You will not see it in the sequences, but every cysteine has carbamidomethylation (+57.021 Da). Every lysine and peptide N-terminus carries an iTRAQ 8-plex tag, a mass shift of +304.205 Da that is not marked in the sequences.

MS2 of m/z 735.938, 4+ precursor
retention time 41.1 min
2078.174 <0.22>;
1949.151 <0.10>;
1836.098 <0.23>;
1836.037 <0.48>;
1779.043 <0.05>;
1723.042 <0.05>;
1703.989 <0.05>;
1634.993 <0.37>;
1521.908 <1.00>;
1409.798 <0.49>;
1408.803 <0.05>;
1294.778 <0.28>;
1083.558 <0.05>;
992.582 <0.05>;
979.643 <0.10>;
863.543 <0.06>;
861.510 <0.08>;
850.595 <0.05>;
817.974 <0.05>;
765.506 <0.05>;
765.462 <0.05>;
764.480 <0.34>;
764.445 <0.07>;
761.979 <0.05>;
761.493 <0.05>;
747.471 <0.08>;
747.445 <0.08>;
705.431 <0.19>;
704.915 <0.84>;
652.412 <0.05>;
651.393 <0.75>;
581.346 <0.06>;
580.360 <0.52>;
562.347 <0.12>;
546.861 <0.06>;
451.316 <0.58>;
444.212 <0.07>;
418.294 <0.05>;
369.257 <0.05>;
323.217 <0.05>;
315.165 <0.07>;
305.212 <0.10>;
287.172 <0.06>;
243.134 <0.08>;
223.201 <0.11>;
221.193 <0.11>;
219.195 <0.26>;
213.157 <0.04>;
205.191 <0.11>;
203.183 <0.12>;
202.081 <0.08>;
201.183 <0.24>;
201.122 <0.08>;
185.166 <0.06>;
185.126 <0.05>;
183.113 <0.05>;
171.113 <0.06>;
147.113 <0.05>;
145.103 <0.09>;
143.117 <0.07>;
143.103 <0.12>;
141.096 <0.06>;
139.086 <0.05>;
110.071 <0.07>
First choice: KLELSDNIISGGLEVLAEK, probability 99%
Monoisotopic mass: 2939.7311 Da; Matched intensity: 67%; Backbone bonds with an ion: 17 of 18; Protein match: Acidic leucine-rich nuclear phosphoprotein 32 family member (ANP32E, A0ABI8ABQ6); Protein positions: 68-86; Species: Felis catus; Neutral mass: 2939.723 Da; Stretches of unproven order: S5-D6
Peak assignments: 451.32: y1 | 580.36: y2 | 651.39: y3 | 764.48: y4 | 863.54: y5 | 992.58: y6 | 369.26: b1++ | 850.60: b2 | 979.64: b3 | 546.86: b4++ | 1294.78: b6 | 1408.80: b7 | 704.92: b7++ | 1521.91: b8 | 1634.99: b9 | 861.51: b10++ | 1779.04: b11 | 1836.10: b12 | 1949.15: b13 | 2078.17: b14 | 562.35: y2-H2O | 747.45: y4-NH3 | 1703.99: b10-H2O | 143.12: internal GL-CO | 171.11: internal GL | 183.11: internal LS-H2O | 185.13: internal LA | 185.17: internal VL-CO | 201.12: internal LS | 202.08: internal SGG | 213.16: internal VL | 243.13: internal LE | 315.17: internal ISGG | 305.21: tag ion

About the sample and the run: Organism(s): Felis catus. Experimental condition: time: 7 days post-infection. Protein digestion was performed with trypsin. The spectra were recorded on TripleTOF 5600.